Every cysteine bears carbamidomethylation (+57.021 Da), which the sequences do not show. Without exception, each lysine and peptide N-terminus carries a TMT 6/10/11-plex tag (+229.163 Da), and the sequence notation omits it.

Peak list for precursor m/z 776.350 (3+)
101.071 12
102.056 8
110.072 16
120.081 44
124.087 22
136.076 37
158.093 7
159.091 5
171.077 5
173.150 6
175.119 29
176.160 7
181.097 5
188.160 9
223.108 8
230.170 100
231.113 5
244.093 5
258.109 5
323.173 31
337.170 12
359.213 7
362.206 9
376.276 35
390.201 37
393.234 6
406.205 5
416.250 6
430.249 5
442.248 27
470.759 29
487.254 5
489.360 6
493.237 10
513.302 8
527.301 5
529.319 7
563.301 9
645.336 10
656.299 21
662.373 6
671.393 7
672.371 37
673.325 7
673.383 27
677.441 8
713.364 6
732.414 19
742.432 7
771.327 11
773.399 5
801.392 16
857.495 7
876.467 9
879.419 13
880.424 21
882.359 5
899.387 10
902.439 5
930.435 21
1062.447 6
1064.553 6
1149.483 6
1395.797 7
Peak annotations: 101.071: Q immonium | 102.056: E immonium | 120.081: F immonium | 136.076: Y immonium | 158.093: y1-NH3 | 159.091: W immonium | 175.119: y1 | 230.170: whole tag | 362.206: a1 | 390.201: b1 | 406.205: y4 | 487.254: b2 | 493.237: y5 | 645.336: a3 | 656.299: y6 | 771.327: y7 | 773.399: a4 | 801.392: b4 | 882.359: y8-NH3 | 899.387: y8 | 902.439: a5 | 930.435: b5 | 1062.447: y9 | 1149.483: y10
Putative IDs:
  CPWQEFTSYQDYSSGSR | 99%
Calculated monoisotopic mass: 2326.0164 Da | Matched intensity: 47% | Taxon: Mus musculus | Observed mass: 2326.028 Da | Residues the ladder does not order: W3-Q4, F6-T7, S14-S16

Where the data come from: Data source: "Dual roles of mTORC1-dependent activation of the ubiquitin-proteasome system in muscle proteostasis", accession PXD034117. The sample was taken from Mus musculus. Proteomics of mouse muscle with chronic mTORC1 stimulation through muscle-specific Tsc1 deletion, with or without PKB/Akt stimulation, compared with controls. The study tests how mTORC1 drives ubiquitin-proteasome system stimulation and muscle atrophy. The sample: material: skeletal muscle. Enzymatic digestion was performed using trypsin. The instrument in this experiment was Q Exactive HF.